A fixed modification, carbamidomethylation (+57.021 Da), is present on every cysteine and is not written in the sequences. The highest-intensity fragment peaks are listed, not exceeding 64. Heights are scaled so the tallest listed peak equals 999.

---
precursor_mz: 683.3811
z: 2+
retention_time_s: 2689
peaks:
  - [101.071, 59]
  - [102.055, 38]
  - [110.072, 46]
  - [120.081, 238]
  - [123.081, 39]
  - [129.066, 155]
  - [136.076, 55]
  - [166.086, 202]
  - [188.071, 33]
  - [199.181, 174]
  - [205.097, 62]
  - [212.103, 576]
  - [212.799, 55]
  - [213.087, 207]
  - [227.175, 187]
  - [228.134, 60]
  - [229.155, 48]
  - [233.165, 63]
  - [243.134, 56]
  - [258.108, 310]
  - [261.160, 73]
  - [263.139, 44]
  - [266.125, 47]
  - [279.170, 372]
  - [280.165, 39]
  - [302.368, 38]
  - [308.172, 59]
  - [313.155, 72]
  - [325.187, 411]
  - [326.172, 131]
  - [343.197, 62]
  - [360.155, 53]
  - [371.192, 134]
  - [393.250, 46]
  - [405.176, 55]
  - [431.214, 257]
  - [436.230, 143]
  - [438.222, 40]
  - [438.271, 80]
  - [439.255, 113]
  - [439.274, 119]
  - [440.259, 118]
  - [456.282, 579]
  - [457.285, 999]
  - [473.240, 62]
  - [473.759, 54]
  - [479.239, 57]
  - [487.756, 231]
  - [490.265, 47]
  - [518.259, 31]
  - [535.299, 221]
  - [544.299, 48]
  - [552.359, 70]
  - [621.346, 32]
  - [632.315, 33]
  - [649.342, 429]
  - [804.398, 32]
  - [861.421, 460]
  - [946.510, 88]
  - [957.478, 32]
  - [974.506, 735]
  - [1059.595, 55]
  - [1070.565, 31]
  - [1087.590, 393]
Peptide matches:
1. AVHQVNPDLLLF (near certain, 99%)
Modifications: none | Chemical formula: C64H100N16O17 | Theoretical neutral mass: 1364.7452 Da | Intensity explained: 59% | Cleavages seen: 8 of 11 | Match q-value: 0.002 | Observed mass: 1364.748 Da | Specificity: one end was not made by the enzyme | Order not shown by the fragments: A1-H3, P7-D8
Peak annotations:
- 101.07: imm(Q)
- 110.07: imm(H)
- 120.08: imm(F)
- 166.09: y1
- 199.18: internal LL-28
- 212.10: internal NP
- 213.09: internal PD
- 227.18: internal LL
- 228.13: internal QV
- 261.16: y2-18
- 266.13: internal HQ
- 279.17: y2
- 308.17: b3
- 326.17: internal PDL
- 431.21: b8^2+
- 436.23: b4
- 439.26: internal PDLL
- 479.24: b9-17^2+
- 487.76: b9^2+
- 535.30: b5
- 544.30: b10^2+
- 621.35: a6
- 632.32: b6-17
- 649.34: b6
- 861.42: b8
- 946.51: a9
- 957.48: b9-17
- 974.51: b9
- 1059.60: a10
- 1070.57: b10-17
- 1087.59: b10

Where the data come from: Species of origin: Legionella pneumophila. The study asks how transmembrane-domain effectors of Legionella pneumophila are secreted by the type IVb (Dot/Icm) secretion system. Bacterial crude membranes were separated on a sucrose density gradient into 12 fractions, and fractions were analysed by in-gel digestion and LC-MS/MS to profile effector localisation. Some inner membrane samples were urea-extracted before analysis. Digestion was done with trypsin. MS/MS on Q Exactive, fragmentation by HCD.